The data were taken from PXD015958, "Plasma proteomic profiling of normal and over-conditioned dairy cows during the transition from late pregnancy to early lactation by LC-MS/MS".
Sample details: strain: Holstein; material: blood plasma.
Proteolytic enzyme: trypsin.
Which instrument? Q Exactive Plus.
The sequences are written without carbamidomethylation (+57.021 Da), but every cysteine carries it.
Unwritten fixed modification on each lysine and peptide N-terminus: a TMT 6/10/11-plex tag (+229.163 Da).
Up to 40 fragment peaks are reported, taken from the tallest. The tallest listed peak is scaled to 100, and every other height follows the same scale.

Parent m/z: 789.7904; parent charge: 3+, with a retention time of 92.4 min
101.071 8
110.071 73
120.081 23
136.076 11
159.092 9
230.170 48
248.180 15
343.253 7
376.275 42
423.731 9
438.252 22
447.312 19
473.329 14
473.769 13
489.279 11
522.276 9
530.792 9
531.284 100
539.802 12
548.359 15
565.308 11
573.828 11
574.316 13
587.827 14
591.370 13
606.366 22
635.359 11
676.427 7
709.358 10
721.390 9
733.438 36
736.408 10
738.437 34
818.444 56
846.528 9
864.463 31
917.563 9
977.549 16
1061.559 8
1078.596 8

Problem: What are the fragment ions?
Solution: 376.275 (y1+ +K) | 447.312 (y2+ +A) | 548.359 (y3+ +T) | 733.438 (y5+ +GQ) | 846.528 (y6+ +L) | 917.563 (y7+ +A) | 522.276 (b2+ +YE) | 635.359 (b3+ +L) | 736.408 (b4+ +T) | 864.463 (b5+ +Q) | 977.549 (b6+ +L) | 1078.596 (b7+ +T) | 101.071 (imm(Q)) | 136.076 (imm(Y)) | 230.170 (intact tag)

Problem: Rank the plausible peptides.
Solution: YELTQLTSVSVALGQTAK, 99%

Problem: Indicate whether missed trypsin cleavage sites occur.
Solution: None present.

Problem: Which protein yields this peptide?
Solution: Ig-like domain-containing protein (A0ABI0P604), residues 21 to 38.

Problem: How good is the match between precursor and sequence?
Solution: The calculated m/z is 789.7894, so the error is +1.3 ppm.

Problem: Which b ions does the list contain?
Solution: b2, b3, b4, b5, b6 and b7.